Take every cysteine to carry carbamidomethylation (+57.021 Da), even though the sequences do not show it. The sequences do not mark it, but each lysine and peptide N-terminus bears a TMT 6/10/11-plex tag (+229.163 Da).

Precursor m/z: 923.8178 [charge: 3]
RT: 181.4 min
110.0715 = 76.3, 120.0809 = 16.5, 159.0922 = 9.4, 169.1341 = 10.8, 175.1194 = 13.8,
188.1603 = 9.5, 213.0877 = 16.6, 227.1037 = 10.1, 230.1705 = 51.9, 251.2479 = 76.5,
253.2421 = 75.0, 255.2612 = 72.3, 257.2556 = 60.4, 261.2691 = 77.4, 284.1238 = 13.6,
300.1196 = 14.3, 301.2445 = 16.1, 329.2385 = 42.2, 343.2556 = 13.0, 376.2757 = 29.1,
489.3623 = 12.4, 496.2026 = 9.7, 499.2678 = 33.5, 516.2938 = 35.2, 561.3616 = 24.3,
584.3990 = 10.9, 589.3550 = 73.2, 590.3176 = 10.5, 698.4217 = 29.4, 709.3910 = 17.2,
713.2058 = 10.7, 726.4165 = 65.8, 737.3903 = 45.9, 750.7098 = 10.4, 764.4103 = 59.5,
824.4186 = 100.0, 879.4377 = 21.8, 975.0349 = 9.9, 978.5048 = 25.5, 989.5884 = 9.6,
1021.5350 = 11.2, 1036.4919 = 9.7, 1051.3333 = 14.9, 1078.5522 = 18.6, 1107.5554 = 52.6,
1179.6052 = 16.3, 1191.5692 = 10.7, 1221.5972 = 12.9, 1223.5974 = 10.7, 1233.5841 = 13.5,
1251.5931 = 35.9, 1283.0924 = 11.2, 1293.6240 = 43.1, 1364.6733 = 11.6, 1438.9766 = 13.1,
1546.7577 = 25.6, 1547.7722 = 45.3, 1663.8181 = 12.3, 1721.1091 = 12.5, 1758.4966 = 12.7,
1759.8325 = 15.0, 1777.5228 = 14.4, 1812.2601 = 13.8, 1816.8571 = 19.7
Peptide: SLCFSPDSQLLLTGSDDNTIK - 99%
PTMs: only the fixed ones
Precursor mass error: +0.3 ppm
Cleavages seen: 11 of 20
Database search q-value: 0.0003
Observed mass: 2768.432 Da
Order taken from the database: S1-C3, P6-D7, S8-Q9, S15-T19
Peak annotations: b5 824.4186, cleaved tag 230.1705, b4 737.3903, b9 1251.5931, y1 376.2757, y8 1078.5522, a4 709.3910, Imm-F 120.0809, y9 1179.6052, b9-H2O 1233.5841, y2 489.3623, b10 1364.6733, y7 1021.5350, a9 1223.5974, b3 590.3176, b7 1036.4919

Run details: Organism: Mytilus galloprovincialis. Experimental condition: run type: fraction series; material: gills; mixed conditions: control, solvent control (acetone) and TDCPP 10 µg/L at 7 and 28 days; extract: high pH reversed-phase peptide fraction; fraction: fraction 5. The peptides result from digestion with trypsin. The spectra were recorded on LTQ Orbitrap Elite.